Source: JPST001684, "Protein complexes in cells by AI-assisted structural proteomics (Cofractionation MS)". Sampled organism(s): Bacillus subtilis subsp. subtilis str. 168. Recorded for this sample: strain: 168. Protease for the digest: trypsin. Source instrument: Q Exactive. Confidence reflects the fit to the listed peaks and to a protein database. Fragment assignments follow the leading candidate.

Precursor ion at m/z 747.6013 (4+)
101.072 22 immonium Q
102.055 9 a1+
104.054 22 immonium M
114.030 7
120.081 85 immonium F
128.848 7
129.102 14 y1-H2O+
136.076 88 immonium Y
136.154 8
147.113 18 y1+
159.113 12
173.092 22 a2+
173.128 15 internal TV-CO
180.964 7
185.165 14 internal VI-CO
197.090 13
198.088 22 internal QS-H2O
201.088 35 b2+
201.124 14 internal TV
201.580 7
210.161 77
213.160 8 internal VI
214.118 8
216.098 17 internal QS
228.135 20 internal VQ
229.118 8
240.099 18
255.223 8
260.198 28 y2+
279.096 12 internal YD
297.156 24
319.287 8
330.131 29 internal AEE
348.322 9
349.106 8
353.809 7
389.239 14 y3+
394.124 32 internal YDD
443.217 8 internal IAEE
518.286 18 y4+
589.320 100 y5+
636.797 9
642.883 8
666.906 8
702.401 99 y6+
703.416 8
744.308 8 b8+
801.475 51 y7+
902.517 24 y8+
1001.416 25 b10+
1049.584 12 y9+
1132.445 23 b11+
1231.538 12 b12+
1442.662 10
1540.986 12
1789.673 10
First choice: EAAGNETAEQMVQSVYDDFTVIAEELK (high, 99%)
Monoisotopic mass: 2986.3754 Da; Explained intensity: 75%; Cleavages seen: 14 of 26; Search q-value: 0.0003; Protein's organism: Bacillus subtilis; Neutral mass: 2986.376 Da